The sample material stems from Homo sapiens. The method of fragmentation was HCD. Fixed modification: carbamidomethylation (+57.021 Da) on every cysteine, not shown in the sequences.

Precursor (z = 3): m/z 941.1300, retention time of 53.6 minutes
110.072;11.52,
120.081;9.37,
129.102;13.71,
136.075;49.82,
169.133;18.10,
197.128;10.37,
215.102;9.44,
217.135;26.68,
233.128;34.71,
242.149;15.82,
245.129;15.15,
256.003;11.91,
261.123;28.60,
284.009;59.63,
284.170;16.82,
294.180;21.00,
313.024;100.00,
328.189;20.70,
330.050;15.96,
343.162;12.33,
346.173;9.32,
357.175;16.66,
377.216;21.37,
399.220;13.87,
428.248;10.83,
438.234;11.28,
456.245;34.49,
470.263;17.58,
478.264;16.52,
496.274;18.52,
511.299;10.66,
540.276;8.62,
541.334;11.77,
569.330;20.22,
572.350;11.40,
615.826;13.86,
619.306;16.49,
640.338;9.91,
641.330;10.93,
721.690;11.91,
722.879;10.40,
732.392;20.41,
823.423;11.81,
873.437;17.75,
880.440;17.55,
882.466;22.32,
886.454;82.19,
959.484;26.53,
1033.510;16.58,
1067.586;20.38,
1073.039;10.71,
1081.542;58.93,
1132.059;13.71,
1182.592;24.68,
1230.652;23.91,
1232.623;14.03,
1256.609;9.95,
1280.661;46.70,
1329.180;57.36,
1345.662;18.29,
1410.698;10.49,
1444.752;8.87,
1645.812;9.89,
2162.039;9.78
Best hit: YPPVTTPFTATAEVDYGKLEENLHK picked at isotope +1 (fairly high)
PTMs: none; Elemental formula: C129H194N30O41; Bonds covered: 15 of 24; Taxon: Homo sapiens
Peak identities: y2 at 284.170; y4 at 511.299; y5 at 640.338; y7 at 882.466; y9 at 1067.586; y10 at 1230.652; y10²⁺ at 615.826; y11 at 1345.662; y12 at 1444.752; y12²⁺ at 722.879; y15²⁺ at 873.437; y17²⁺ at 959.484; y19 at 2162.039; y19²⁺ at 1081.542; y20²⁺ at 1132.059; y21²⁺ at 1182.592; y23²⁺ at 1280.661; y24²⁺ at 1329.180; y24³⁺ at 886.454; b2 at 261.123; y1-H2O at 129.102; y19-NH3²⁺ at 1073.039; b5-H2O at 540.276; b6-H2O at 641.330; a2 at 233.128; internal PV-CO at 169.133; internal PV at 197.128; internal VD at 215.102; internal PF-CO at 217.135; internal PF at 245.129; internal PPV at 294.180; internal ENL at 357.175; internal GKLE at 428.248; internal PPVTT at 496.274; imm. H at 110.072; imm. F at 120.081; imm. Y at 136.075